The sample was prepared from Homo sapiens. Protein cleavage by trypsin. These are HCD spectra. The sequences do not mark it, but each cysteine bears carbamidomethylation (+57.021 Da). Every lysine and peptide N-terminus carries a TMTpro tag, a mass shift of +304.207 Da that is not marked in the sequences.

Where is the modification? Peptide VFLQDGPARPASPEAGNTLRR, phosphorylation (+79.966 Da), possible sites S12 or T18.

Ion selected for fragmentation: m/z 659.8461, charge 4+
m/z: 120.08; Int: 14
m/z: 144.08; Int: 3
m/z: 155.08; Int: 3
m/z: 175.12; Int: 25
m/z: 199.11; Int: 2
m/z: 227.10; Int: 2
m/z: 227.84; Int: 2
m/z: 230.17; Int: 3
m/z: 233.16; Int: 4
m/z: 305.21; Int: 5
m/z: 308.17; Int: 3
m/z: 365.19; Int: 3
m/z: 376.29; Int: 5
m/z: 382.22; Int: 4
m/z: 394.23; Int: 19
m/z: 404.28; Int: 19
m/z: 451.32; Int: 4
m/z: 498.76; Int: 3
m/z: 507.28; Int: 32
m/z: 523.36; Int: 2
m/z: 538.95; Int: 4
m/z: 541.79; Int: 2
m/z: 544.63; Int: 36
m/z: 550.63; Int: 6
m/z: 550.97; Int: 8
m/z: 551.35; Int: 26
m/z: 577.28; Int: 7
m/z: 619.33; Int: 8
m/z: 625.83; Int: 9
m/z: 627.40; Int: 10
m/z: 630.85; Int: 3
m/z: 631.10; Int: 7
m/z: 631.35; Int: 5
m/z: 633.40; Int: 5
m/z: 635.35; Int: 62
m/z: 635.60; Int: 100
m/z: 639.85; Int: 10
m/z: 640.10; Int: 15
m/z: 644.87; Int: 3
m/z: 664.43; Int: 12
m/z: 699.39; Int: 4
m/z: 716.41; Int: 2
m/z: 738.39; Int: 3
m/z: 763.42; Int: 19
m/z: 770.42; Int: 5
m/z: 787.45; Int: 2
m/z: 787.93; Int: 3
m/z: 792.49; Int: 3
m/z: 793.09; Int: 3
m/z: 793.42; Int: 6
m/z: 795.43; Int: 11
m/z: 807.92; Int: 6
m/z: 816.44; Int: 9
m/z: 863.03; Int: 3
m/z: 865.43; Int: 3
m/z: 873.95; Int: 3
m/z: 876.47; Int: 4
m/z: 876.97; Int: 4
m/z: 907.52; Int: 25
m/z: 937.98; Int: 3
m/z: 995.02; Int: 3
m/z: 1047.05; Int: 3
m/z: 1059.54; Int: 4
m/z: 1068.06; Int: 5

Compatible with y7++ at 394.23, y9++ at 507.28 and y6 at 716.41: S12. Not compatible: T18. The modification sits at S12, so the peptide is VFLQDGPARPAS[Phospho]PEAGNTLRR.

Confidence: 99%
Ions assigned: 635.60 is p-H3PO4++++ iso1 | 635.35 is p-H3PO4++++ | 507.28 is y9++ | 551.35 is b2 | 907.52 is b5 | 175.12 is y1 | 763.42 is b12-H3PO4++ | 404.28 is b1 | 394.23 is y7++ | 120.08 is imm F | 664.43 is b3 | 816.44 is y16-H3PO4++ | 625.83 is y12-H3PO4++ | 577.28 is y16+++ | 1068.06 is y20-H3PO4++ | 770.42 is y7-NH3 | 376.29 is a1 | 305.21 is tag ion | 876.97 is b14-H3PO4++ iso1 | 699.39 is y6-NH3 | 876.47 is b14-H3PO4++ | 382.22 is int(GPAR) | 873.95 is y17-H3PO4++ | 155.08 is int(GP) | 865.43 is y16++ | 498.76 is y9-NH3++ | 644.87 is b9++ | 937.98 is y18-H3PO4++ | 792.49 is b4 | 787.93 is y15-H3PO4++ | 199.11 is int(PE-CO) | 716.41 is y6 | 541.79 is y10-H3PO4++ | 787.45 is y7 | 227.10 is int(PE) | 523.36 is a2